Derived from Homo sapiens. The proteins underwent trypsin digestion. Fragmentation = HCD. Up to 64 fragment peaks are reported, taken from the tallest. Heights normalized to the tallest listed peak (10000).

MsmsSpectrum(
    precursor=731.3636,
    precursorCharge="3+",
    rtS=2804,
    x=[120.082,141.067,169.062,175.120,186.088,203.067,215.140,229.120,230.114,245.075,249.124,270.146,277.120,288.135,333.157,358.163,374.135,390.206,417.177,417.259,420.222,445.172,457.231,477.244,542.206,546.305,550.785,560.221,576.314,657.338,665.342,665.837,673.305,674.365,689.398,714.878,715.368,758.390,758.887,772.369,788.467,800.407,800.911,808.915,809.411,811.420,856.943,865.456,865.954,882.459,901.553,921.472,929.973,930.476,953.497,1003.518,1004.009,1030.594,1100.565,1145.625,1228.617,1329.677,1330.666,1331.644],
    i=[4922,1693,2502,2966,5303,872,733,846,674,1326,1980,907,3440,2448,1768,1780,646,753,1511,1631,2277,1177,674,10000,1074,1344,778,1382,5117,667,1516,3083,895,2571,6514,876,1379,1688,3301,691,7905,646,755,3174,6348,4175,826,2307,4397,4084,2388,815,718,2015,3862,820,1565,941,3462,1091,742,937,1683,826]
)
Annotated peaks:
| m/z | ion |
|---|---|
| 120.082 | immonium F |
| 169.062 | b2-NH3 |
| 175.120 | y1 |
| 186.088 | b2 |
| 215.140 | internal-LT |
| 249.124 | internal-FE-CO |
| 277.120 | internal-FE |
| 333.157 | b3 |
| 390.206 | internal-FEL |
| 417.259 | y3 |
| 445.172 | b4-NH3 |
| 477.244 | y8++ |
| 546.305 | y4 |
| 550.785 | y9++ |
| 657.338 | y5-NH3 |
| 665.837 | y11++ |
| 674.365 | y5 |
| 715.368 | y12++ |
| 758.887 | y13++ |
| 800.407 | y14-H2O++ |
| 800.911 | y14-H2O++ iso1 |
| 809.411 | y14++ |
| 811.420 | y6 |
| 856.943 | y15-H2O++ |
| 865.954 | y15++ |
| 882.459 | y7 |
| 921.472 | y16-H2O++ |
| 930.476 | y16++ |
| 953.497 | y8 |
| 1004.009 | y17++ |
| 1100.565 | y9 |
| 1330.666 | y11 |
Proposed sequence: ANFELTSVTQ[Deamidated]FAAHQENKR, almost certain, 98%
Mods: deamidation on Q10
Chemical formula: C95H146N28O32
Theoretical neutral mass: 2191.0658 Da
Error: +1.4 ppm
Explained intensity: 60%
Backbone bonds with an ion: 15 of 18
From protein: DCC-interacting protein 13-beta (APPL2, Q8NEU8)
Position in protein: 556-574
Organism: Homo sapiens
Precursor neutral mass: 2191.069 Da
Order taken from the database: A1-N2, T9-Q10, N17-K18